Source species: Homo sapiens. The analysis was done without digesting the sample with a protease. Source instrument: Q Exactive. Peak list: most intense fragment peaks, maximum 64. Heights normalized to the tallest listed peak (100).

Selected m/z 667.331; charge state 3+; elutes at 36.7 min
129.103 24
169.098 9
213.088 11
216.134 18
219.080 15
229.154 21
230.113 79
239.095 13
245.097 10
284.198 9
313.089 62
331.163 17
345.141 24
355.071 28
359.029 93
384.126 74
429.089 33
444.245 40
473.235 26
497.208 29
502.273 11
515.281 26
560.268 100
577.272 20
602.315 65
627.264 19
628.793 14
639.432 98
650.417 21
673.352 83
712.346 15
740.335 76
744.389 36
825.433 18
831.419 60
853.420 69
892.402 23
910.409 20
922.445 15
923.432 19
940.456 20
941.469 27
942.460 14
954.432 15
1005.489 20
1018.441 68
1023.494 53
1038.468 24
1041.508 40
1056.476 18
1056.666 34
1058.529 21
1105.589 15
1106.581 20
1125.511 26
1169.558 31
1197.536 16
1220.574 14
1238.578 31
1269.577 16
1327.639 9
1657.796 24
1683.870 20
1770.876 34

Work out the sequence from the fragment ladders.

Precursor record: m/z 667.331 | charge 3+ | neutral mass 1998.971 Da.

y series from the C-terminal end, starting value H2O + H+ (19.018):
y2 230.113: +211.095 = a gap, perhaps N + P
y3 345.141: +115.028 = D
y4 473.235: +128.094 = K
y5 560.268: +87.033 = S
y6 673.352: +113.084 = L/I
y7 744.389: +71.037 = A
y8 831.419: +87.030 = S
Going from the last y ion to the whole peptide (MH+): 1168.56 = an unassigned stretch

b ladder, read from the N-terminal end, beginning with a proton (1.007):
b ion 577.272: +576.265 = an unassigned stretch
b ion 740.335: +163.063 = Y
b ion 853.420: +113.085 = L/I
b ion 940.456: +87.036 = S
b ion 1041.508: +101.052 = T
b ion 1169.558: +128.050 = Q
b ion 1327.639: +158.081 = a gap, perhaps A + S, or G + T
b ion 1770.876: +443.237 = an unassigned stretch
Interval from the last b ion to the full peptide (MH+ less H2O): 211.09 = a gap, perhaps N + P

Putting the steps together: [gap 576.265]YLSTQSALSKD[gap 211.095]. This is not a full sequence. I and L are not distinguished.

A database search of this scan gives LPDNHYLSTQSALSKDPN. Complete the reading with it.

576.265 = LPDNH (calculated 576.266)
211.095 = PN (calculated 211.096)
Peptide mass: 1998.965 Da (calculated).

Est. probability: 0.99
Peak annotations: 230.11 y2; 345.14 y3; 473.24 y4; 560.27 y5; 673.35 y6; 744.39 y7; 831.42 y8; 577.27 b5; 740.34 b6; 853.42 b7; 940.46 b8; 1041.51 b9; 1169.56 b10; 628.79 b11 2+; 1327.64 b12; 1770.88 b16; 213.09 y2-NH3; 941.47 y9-H2O; 942.46 y9-NH3; 1657.80 y15-NH3; 922.45 b8-H2O; 923.43 b8-NH3; 1023.49 b9-H2O; 1238.58 b11-H2O; 712.35 a6; 216.13 internal SK; 331.16 internal SKD; 444.25 internal LSKD